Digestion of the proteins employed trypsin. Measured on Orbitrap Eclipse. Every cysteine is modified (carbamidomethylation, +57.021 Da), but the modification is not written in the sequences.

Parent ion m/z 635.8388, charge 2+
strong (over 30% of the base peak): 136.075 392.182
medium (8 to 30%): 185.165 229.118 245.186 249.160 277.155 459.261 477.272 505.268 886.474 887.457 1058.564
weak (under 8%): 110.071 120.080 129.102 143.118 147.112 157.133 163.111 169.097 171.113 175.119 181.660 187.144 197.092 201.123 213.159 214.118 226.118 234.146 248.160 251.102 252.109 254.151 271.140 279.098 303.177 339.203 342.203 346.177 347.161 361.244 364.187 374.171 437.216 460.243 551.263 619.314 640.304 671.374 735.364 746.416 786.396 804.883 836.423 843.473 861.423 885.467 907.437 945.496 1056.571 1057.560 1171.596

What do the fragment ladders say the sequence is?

In neutral form, the 2+ precursor at m/z 635.8388 has a mass of 1269.663 Da.

The y ions, taken from the C-terminus, build up from water plus a proton (19.018):
y1 147.112: +128.094 = K
y2 248.160: +101.048 = T
y3 361.244: +113.084 = L/I
y5 671.374: +310.130 = a gap, perhaps F + Y
y6 786.396: +115.022 = D
y7 887.457: +101.061 = T
y9 1057.560: +170.103 = a gap, perhaps A + V, or G + L/I
y10 1171.596: +114.036 = N
Subtract the last y ion from the whole peptide (MH+): 99.07 = V

b fragments, read from the N-terminus, starting with one proton (1.007):
b2 214.118: +213.111 = a gap, perhaps G + R, or N + V
b3 271.140: +57.022 = G

Between the cleavages of b 271.140 and y 887.457, by the precursor mass: 113.08 = L/I

Reading, N- to C-terminus: VNGLTD[gap 310.130]LTK (unresolved stretches are given as masses). L stands for leucine or isoleucine, which have the same mass.

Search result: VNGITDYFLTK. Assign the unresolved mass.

310.130 Da is YF, whose residues add up to 310.132.
Whole peptide: calculated 1269.661 Da, measured 1269.663.

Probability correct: 99%
Ion assignments: 120.080 is imm(F), 129.102 is y1-H2O, 136.075 is imm(Y), 147.112 is y1, 197.092 is b2-NH3, 214.118 is b2, 248.160 is y2, 271.140 is b3, 361.244 is y3, 671.374 is y5, 786.396 is y6, 887.457 is y7, 1057.560 is y9, 1171.596 is y10